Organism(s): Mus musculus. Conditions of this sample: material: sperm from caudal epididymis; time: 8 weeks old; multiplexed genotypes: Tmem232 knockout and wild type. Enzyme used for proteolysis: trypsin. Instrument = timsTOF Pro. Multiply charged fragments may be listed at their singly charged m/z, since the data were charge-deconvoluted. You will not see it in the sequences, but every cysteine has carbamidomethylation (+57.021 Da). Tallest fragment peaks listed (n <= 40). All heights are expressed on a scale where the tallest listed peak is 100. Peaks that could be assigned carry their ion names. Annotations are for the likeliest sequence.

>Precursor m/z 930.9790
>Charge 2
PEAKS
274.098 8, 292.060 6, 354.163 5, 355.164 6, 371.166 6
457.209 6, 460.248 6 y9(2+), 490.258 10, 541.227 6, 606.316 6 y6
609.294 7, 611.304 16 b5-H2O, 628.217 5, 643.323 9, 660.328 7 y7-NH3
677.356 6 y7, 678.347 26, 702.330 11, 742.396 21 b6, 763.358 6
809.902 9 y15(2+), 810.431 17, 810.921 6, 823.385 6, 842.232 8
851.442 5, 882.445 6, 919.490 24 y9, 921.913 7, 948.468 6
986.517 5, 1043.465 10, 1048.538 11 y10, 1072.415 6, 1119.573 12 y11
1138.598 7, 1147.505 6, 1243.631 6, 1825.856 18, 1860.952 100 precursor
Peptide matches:
1) LEKEELAEELASSLSGR: 0.90
Mods: none | Calculated monoisotopic mass: 1859.9476 Da | Backbone bonds with an ion: 6 of 16 | Protein match: Myosin-11 (Myh11, O08638) | Residues: 1708-1724 | Measured neutral mass: 1859.943 Da